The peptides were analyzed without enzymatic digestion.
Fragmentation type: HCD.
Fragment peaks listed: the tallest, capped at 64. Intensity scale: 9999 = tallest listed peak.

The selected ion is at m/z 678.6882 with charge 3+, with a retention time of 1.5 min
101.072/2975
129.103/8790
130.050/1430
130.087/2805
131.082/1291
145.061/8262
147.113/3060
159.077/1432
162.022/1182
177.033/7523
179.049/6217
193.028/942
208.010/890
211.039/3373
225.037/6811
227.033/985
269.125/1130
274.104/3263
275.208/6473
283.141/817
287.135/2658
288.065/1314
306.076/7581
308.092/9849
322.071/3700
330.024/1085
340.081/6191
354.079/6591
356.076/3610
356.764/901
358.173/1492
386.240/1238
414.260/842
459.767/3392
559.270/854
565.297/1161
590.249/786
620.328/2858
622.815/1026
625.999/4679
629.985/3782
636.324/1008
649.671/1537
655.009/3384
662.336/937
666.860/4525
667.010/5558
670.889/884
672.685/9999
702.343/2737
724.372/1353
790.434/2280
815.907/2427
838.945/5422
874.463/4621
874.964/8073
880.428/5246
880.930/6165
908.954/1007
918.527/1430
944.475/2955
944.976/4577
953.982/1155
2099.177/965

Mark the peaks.
y1 +K 147.113
y2 +K 275.208
y5 +EEE 662.336
y6 +K 790.434
y7 +K 918.527
y7²⁺ 459.767
y11²⁺ 666.860
y12²⁺ +D 724.372
y14²⁺ +TK 838.945
y15²⁺ +A 874.463
y16³⁺ +Q 625.999
y17³⁺ +S 655.009
b2 +AS 159.077
b3 +Q 287.135
b4 +A 358.173
b7 +TKD 702.343
b12²⁺ 622.815
b15²⁺ +KEE 815.907
b16²⁺ +E 880.428
b17²⁺ +K 944.475
y1-H2O 129.103
y1-NH3 130.087
y3-H2O 386.240
y9-H2O²⁺ 565.297
b3-H2O 269.125
a2 131.082
prec-H2O³⁺ 672.685
imm Q 101.072
y15²⁺ isotope 874.964
b16²⁺ isotope 880.930
b17²⁺ isotope 944.976

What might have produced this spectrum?
* ASQATKDGKNDKKEEEKK	0.99